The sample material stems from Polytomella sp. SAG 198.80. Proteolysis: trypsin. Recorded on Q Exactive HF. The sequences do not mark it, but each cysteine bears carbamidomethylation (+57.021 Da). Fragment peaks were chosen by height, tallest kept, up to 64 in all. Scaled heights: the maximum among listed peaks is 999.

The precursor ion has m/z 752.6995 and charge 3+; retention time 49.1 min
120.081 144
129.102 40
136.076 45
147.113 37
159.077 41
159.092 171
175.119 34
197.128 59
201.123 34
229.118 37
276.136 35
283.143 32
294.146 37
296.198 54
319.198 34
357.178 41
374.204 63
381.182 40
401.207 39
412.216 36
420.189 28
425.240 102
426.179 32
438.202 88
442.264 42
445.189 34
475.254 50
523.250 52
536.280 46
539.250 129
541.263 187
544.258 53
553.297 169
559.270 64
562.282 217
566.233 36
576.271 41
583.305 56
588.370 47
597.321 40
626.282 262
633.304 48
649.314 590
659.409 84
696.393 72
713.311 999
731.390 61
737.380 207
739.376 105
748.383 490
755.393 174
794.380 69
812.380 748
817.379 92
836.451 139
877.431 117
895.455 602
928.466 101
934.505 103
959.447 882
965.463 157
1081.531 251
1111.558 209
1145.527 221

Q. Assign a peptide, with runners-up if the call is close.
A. SALGTEPVVEQWFVSSTGSM[+15.9949]K
Confidence in the match: very high

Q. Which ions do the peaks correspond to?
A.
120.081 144 immonium F
129.102 40 y1-H2O
136.076 45 unassigned
147.113 37 y1
159.077 41 b2
159.092 171 immonium W
175.119 34 unassigned
197.128 59 internal PV
201.123 34 internal VE-CO
229.118 37 internal VE
276.136 35 y2-H2O
283.143 32 unassigned
294.146 37 y2
296.198 54 internal PVV
319.198 34 unassigned
357.178 41 internal VEQ
374.204 63 y4-CH4SO
381.182 40 y3
401.207 39 unassigned
412.216 36 b5-H2O
420.189 28 y4-H2O
425.240 102 internal EPVV
426.179 32 unassigned
438.202 88 y4
442.264 42 unassigned
445.189 34 unassigned
475.254 50 unassigned
523.250 52 unassigned
536.280 46 unassigned
539.250 129 y5
541.263 187 b6-H2O
544.258 53 unassigned
553.297 169 internal PVVEQ
559.270 64 b6
562.282 217 y6-CH4SO
566.233 36 unassigned
576.271 41 unassigned
583.305 56 unassigned
588.370 47 unassigned
597.321 40 unassigned
626.282 262 y6
633.304 48 unassigned
649.314 590 y7-CH4SO
659.409 84 unassigned
696.393 72 unassigned
713.311 999 y7
731.390 61 unassigned
737.380 207 b8-H2O
739.376 105 internal PVVEQW
748.383 490 y8-CH4SO
755.393 174 b8
794.380 69 y8-H2O
812.380 748 y8
817.379 92 unassigned
836.451 139 b9-H2O
877.431 117 unassigned
895.455 602 y9-CH4SO
928.466 101 unassigned
934.505 103 unassigned
959.447 882 y9
965.463 157 unassigned
1081.531 251 y10-CH4SO
1111.558 209 b11
1145.527 221 y10

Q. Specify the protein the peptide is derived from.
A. Glutamine amidotransferase type-2 domain-containing protein (PPAR00522_LOCUS19650, A0A7S0VRE8, Polytomella parva), residues 211 to 231; the same sequence is also encoded elsewhere (other genes: 2).

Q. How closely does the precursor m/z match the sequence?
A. m/z calculated: 752.6999. Resulting error: -0.6 ppm.